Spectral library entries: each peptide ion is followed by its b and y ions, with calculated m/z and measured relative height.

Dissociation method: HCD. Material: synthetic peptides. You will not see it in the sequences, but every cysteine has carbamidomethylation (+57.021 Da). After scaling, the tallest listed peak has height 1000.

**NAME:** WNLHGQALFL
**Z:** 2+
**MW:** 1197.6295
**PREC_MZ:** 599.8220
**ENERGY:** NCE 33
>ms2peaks
    132.102 = 390 y1
    279.170 = 760 y2
    301.130 = 60 b2
    368.680 = 40 b6 2+
    404.198 = 110 b7 2+
    551.273 = 160 b4
    608.294 = 100 b5
    736.353 = 230 b6
    807.390 = 1000 b7
    920.474 = 740 b8
    1067.542 = 100 b9

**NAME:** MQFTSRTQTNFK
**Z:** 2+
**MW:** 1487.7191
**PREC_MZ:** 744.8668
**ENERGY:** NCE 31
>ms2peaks
    147.113 = 493 y1
    260.106 = 1000 b2
    294.181 = 605 y2
    407.175 = 127 b3
    408.224 = 225 y3
    509.272 = 197 y4
    541.258 = 70 b9 2+
    598.280 = 169 b10 2+
    615.317 = 338 y10 2+
    671.814 = 155 b11 2+
    679.347 = 549 y11 2+
    738.378 = 85 y6
    751.356 = 99 b6
    852.403 = 70 b7
    980.462 = 282 b8
    981.511 = 239 y8
    1081.510 = 253 b9
    1082.559 = 507 y9
    1195.552 = 747 b10
    1229.627 = 958 y10
    1342.621 = 282 b11
    1357.686 = 113 y11

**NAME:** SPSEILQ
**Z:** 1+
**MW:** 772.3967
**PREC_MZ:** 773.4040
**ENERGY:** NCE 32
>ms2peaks
    147.076 = 130 y1
    185.092 = 180 b2
    260.160 = 250 y2
    272.124 = 110 b3
    401.167 = 1000 b4
    514.251 = 560 b5

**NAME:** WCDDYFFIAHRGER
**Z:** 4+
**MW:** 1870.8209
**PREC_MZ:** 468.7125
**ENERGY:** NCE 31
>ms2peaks
    175.119 = 90 y1
    327.675 = 70 y5 2+
    329.182 = 30 y8 3+
    347.117 = 40 b2
    361.183 = 20 y3
    363.194 = 380 y6 2+
    419.736 = 580 y7 2+
    462.144 = 10 b3
    493.270 = 1000 y8 2+
    566.804 = 310 y9 2+
    577.171 = 90 b4
    648.336 = 40 y10 2+
    705.849 = 30 y11 2+
    740.234 = 70 b5
    763.363 = 30 y12 2+
    887.303 = 20 b6

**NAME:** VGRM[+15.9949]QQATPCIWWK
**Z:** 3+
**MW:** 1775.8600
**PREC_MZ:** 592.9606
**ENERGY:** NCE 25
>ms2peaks
    147.113 = 50 y1
    294.650 = 30 b5 2+
    333.192 = 50 y2
    358.679 = 120 b6 2+
    394.198 = 220 b7 2+
    444.721 = 290 b8 2+
    445.223 = 570 y6 2+
    493.248 = 10 b9 2+
    495.747 = 80 y7 2+
    519.271 = 70 y3
    573.263 = 20 b10 2+
    588.292 = 50 b5
    629.805 = 20 b11 2+
    632.355 = 40 y4
    716.351 = 40 b6
    722.845 = 20 b12 2+
    787.388 = 80 b7
    792.386 = 60 y5
    810.892 = 10 y12 2+
    815.885 = 10 b13 2+
    839.403 = 90 y13 2+
    888.436 = 150 b8
    889.439 = 1000 y6
    990.487 = 180 y7
    1061.524 = 90 y8

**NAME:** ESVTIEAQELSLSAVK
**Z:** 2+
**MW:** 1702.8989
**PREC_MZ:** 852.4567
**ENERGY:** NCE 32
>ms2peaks
    147.113 = 120 y1
    217.082 = 200 b2
    246.181 = 80 y2
    316.150 = 110 b3
    317.218 = 100 y3
    404.250 = 310 y4
    417.198 = 210 b4
    517.334 = 150 y5
    530.282 = 50 b5
    604.366 = 330 y6
    644.361 = 10 y12 2+
    659.325 = 30 b6
    717.451 = 210 y7
    730.362 = 20 b7
    846.493 = 270 y8
    858.420 = 30 b8
    974.552 = 310 y9
    987.463 = 20 b9
    1045.589 = 640 y10
    1174.631 = 1000 y11
    1287.715 = 310 y12
    1388.763 = 300 y13
    1487.832 = 20 y14

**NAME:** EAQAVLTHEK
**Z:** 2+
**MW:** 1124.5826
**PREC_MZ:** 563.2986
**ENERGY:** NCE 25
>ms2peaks
    147.113 = 60 y1
    201.087 = 120 b2
    276.155 = 110 y2
    329.146 = 260 b3
    363.711 = 10 y6 2+
    399.229 = 30 y7 2+
    400.183 = 220 b4
    413.214 = 160 y3
    463.259 = 430 y8 2+
    498.777 = 210 y9 2+
    499.251 = 150 b5
    514.262 = 440 y4
    612.335 = 60 b6
    627.346 = 1000 y5
    713.383 = 20 b7
    726.414 = 610 y6
    797.452 = 750 y7
    850.442 = 30 b8
    925.510 = 180 y8
    979.484 = 60 b9

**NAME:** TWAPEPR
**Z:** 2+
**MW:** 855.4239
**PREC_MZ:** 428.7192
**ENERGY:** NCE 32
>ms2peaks
    175.119 = 70 y1
    249.637 = 90 y4 2+
    272.172 = 700 y2
    288.134 = 430 b2
    359.171 = 40 b3
    401.214 = 30 y3
    498.267 = 660 y4
    569.304 = 1000 y5
    755.383 = 40 y6